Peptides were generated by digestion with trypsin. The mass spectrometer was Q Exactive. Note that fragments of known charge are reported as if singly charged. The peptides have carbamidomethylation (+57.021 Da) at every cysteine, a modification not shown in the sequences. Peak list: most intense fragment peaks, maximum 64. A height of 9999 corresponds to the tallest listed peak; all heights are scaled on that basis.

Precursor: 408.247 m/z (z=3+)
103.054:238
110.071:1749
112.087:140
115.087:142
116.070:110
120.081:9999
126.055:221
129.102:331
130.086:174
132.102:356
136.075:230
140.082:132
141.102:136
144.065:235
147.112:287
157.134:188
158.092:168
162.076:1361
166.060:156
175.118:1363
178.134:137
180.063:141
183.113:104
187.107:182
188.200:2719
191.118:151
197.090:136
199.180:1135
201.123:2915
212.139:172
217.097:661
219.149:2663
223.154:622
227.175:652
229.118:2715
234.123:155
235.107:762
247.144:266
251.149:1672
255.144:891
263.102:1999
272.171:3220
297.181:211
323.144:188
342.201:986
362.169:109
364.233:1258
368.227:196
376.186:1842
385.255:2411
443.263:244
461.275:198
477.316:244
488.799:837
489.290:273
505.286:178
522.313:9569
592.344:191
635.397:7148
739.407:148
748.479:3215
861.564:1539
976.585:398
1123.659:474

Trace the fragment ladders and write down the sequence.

A neutral mass of 1221.719 Da follows from the precursor at m/z 408.247 with charge 3+.

Series: y; read from: C-terminus; start: water plus a proton (19.018):
y1 175.118: +156.100 = R
y2 272.171: +97.053 = P
y3 385.255: +113.084 = L/I
y4 522.313: +137.058 = H
y5 635.397: +113.084 = L/I
y6 748.479: +113.082 = L/I
y7 861.564: +113.085 = L/I
y8 976.585: +115.021 = D
y9 1123.659: +147.074 = F
Last y ion to whole peptide (MH+): 99.07 = V

b ions: N-terminus first, starting mass one proton (1.007):
b2 247.144: +246.137 = possibly F + V
b3 362.169: +115.025 = D

The matching sequence is VFDLLLHLPR, which has a calculated mass of 1221.723 Da. The masses do not tell L from I, so that choice is not read from the ladders.

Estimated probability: 0.99
Ion assignments: y1 175.118; y2 272.171; y3 385.255; y4 522.313; y5 635.397; y6 748.479; y7 861.564; y8 976.585; y8^2 488.799; y9 1123.659; b2 247.144; b3 362.169; y1-NH3 158.092; y2-NH3 255.144; y3-NH3 368.227; y4-NH3 505.286; a2 219.149; LL-CO internal 199.180; DL-CO internal 201.123; LH-CO internal 223.154; LL internal 227.175; DL internal 229.118; FD-CO internal 235.107; LH internal 251.149; FD internal 263.102; DLL internal 342.201; LLH internal 364.233; FDL internal 376.186; LLLH internal 477.316; H immonium 110.071; R-NH3 immonium 112.087; F immonium 120.081